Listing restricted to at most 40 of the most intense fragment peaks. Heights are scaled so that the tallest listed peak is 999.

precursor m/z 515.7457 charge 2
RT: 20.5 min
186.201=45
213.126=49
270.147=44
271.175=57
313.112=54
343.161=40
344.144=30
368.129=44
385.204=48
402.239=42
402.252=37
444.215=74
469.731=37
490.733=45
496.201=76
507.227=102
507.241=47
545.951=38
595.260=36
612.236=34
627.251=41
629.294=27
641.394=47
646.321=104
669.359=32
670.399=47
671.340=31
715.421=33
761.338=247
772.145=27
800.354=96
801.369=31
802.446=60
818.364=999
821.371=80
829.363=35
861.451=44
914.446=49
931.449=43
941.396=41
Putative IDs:
#1 (+27.99)-ALGDEDNIR (confidence 85%)
#2 other (confidence 15%)
PTMs: formylation on the N-terminus
Molecular formula: C41H67N13O18
Theoretical neutral mass: 1029.4727 Da
Precursor mass error: +4.0 ppm
Intensity explained: 62%
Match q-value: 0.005
From protein: Pre-mRNA-processing protein PRP40 (PRP40, P33203)
Position in protein: 534-542
Taxon: Saccharomyces cerevisiae
Neutral mass: 1029.477 Da
Annotation: y7 (818.364); y6 (761.338); y5 (646.321); p-17^2 (507.227); y7-18 (800.354); b5-18 (496.201); y2-17 (271.175); b2 (213.126); b3 (270.147); y8 (931.449); internal DNI (343.161); y3 (402.252); y5-17 (629.294)

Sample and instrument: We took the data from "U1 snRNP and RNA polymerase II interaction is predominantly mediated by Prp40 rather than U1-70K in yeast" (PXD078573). The biological source of the sample is Saccharomyces cerevisiae. The sample: material: purified pol II–Prp40 FF4-6 complex; extract: size-exclusion enriched crosslinked peptides. Protease: trypsin. The mass spectrometer was timsTOF SCP.